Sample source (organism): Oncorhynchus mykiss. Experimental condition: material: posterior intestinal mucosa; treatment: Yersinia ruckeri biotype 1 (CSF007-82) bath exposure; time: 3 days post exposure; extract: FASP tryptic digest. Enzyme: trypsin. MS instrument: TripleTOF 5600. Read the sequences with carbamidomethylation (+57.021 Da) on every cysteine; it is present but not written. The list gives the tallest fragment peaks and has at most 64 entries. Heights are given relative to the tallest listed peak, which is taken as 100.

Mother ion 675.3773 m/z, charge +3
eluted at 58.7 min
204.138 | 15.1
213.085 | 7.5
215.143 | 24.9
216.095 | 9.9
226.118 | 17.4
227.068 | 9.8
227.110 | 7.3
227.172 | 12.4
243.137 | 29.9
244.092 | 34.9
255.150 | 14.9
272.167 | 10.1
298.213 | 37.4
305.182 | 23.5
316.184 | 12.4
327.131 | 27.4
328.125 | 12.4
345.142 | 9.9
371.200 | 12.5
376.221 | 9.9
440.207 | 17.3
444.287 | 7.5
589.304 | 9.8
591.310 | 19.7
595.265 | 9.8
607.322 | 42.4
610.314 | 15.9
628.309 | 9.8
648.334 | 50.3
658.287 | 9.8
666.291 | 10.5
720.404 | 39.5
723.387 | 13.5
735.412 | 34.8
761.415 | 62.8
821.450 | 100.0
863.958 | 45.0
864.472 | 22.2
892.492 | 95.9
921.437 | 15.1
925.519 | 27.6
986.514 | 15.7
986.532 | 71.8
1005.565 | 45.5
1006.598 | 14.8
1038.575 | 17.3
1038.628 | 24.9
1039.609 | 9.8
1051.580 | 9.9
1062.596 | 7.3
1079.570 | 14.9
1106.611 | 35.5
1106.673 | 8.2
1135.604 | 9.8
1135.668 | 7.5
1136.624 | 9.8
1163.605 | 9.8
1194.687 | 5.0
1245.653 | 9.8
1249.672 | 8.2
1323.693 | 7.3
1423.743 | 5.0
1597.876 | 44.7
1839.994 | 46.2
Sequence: ALLEQVDRLPQLGGGTATGK
Reliability: 0.99
Also possible: n/a
Modified residues: none | Theoretical neutral mass: 2023.1062 Da | Bond coverage: 13 of 19
Fragment matches:
986.532  y11
761.415  y9
648.334  y8
1839.994  y18
863.958  y17 2+
1597.876  y16
298.213  b3
735.412  y15 2+
925.519  b8
305.182  y3
591.310  y7
1038.575  b9
204.138  y2
376.221  y4
1135.668  b10